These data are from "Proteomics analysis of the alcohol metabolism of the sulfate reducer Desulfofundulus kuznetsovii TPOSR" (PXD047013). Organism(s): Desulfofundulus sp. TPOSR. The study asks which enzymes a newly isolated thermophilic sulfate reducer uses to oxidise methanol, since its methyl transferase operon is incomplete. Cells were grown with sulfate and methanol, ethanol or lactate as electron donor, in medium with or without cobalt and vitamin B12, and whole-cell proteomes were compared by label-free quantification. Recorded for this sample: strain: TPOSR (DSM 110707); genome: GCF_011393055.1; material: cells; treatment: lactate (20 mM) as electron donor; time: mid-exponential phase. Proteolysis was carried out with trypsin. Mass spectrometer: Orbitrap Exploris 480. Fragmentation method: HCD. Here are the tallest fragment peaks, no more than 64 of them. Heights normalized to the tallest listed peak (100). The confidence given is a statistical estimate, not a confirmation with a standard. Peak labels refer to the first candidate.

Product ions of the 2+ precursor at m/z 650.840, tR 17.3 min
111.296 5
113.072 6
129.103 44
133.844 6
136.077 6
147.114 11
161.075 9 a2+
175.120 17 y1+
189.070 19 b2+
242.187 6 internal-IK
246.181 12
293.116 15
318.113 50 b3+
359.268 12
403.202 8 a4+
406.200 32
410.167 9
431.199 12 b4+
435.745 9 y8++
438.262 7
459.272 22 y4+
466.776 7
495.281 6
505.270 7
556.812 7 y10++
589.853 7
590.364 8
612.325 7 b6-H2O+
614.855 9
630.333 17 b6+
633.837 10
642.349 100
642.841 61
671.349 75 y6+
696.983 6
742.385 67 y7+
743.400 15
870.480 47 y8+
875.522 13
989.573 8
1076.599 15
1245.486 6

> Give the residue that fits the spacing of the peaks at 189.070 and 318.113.
A gap of 129.043 fits glutamate (E), residue mass 129.043.

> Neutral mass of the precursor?
Result 1299.665 Da; calc: (m/z − 1.00728) × 2.

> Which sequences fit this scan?
1. GMEIKAPDGQVR [0.99]